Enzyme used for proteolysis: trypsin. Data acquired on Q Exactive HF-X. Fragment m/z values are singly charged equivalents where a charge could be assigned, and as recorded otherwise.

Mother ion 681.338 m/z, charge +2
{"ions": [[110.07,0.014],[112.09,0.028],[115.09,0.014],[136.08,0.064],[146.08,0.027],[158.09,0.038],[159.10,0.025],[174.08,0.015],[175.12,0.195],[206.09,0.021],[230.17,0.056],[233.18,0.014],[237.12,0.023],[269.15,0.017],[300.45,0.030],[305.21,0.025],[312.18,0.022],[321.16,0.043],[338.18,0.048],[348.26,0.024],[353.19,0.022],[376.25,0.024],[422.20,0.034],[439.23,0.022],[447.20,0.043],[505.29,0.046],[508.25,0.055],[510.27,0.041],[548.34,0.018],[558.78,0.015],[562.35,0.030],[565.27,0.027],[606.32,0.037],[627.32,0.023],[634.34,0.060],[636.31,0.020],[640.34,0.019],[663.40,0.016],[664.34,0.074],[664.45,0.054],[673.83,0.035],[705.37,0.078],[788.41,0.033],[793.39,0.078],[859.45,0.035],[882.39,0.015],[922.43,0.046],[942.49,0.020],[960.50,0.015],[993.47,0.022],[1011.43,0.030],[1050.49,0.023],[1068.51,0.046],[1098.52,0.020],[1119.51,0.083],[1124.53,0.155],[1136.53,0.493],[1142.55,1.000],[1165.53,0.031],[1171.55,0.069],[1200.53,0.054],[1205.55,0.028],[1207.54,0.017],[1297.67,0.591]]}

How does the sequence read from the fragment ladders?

A precursor at m/z 681.338 with charge 2+ means a neutral mass of 1360.661 Da.

y ladder, read from the C-terminal end, beginning with water plus a proton (19.018):
y1 175.12: +156.10 = R
y2 338.18: +163.06 = Y
y3 439.23: +101.05 = T
y4 510.27: +71.04 = A
Last y ion to whole peptide (MH+): 851.40 = a gap (residues unknown)

b fragments, read from the N-terminus, starting with one proton (1.007):
b1 376.25: +375.24 = A with the terminal +304.21
b2 505.29: +129.04 = E
b3 634.34: +129.05 = E
b4 705.37: +71.03 = A

b 705.37 plus y 510.27 differs from the neutral mass plus two protons by 147.04 = M(+15.99)

The peptide in the match is [+304.2071]-AEEAM[+15.9949]ATYR, at 1360.662 Da by calculation.

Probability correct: 99%
Identified fragments: 112.09 [R-17 immonium], 136.08 [Y immonium], 158.09 [y1-17], 175.12 [y1], 305.21 [whole tag], 321.16 [y2-17], 338.18 [y2], 348.26 [a1], 376.25 [b1], 422.20 [y3-17], 439.23 [y3], 505.29 [b2], 510.27 [y4], 634.34 [b3], 664.34 [y6-64], 705.37 [b4], 788.41 [b5-64], 793.39 [y7-64], 859.45 [b6-64], 922.43 [y8-64], 960.50 [b7-64]